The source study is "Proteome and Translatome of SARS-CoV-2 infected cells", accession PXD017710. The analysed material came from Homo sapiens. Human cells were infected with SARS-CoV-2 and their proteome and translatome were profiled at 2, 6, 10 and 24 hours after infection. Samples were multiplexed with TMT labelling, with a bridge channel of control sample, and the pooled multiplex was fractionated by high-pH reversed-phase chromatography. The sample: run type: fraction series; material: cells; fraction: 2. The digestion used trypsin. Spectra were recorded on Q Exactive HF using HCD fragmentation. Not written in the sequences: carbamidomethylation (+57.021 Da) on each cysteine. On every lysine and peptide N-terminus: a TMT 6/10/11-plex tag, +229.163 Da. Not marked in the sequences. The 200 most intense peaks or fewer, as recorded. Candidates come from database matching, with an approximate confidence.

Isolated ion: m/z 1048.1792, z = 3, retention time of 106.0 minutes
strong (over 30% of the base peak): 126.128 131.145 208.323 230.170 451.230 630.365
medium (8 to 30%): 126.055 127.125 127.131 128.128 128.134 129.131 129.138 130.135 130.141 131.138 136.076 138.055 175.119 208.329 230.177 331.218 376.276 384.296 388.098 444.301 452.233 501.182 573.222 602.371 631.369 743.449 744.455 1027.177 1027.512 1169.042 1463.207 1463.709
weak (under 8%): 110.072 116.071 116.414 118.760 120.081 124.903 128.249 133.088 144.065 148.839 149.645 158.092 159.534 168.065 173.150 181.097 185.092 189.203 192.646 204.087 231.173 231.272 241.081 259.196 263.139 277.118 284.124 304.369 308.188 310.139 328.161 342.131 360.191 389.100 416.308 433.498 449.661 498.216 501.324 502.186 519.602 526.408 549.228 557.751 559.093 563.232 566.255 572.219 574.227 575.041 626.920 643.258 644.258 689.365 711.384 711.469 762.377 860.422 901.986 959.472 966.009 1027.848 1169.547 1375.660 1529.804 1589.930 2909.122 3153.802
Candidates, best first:
1) TLGEIPTYGLAGNREEQEELM(ox)DFER: 90%
PTMs: oxidation on M21
Organism: Homo sapiens
Precursor neutral mass: 3141.516 Da
Order taken from the database: P6-E16, Q17-M21, F23-E24
Peak labels: 120.081 -> imm F | 126.128 -> reporter | 127.125 -> reporter | 127.131 -> reporter | 128.128 -> reporter | 128.134 -> reporter | 129.131 -> reporter | 129.138 -> reporter | 130.135 -> reporter | 130.141 -> reporter | 131.138 -> reporter | 131.145 -> reporter | 136.076 -> imm Y | 158.092 -> y1-NH3 | 175.119 -> y1 | 230.170 -> tag ion | 231.173 -> tag ion iso1 | 331.218 -> b1 | 416.308 -> a2 | 444.301 -> b2 | 451.230 -> y3 | 452.233 -> y3 iso1 | 501.324 -> b3 | 549.228 -> y4-NH3 | 566.255 -> y4 | 602.371 -> a4 | 630.365 -> b4 | 631.369 -> b4 iso1 | 743.449 -> b5 | 744.455 -> b5 iso1 | 762.377 -> y6-CH4SO | 966.009 -> b16^2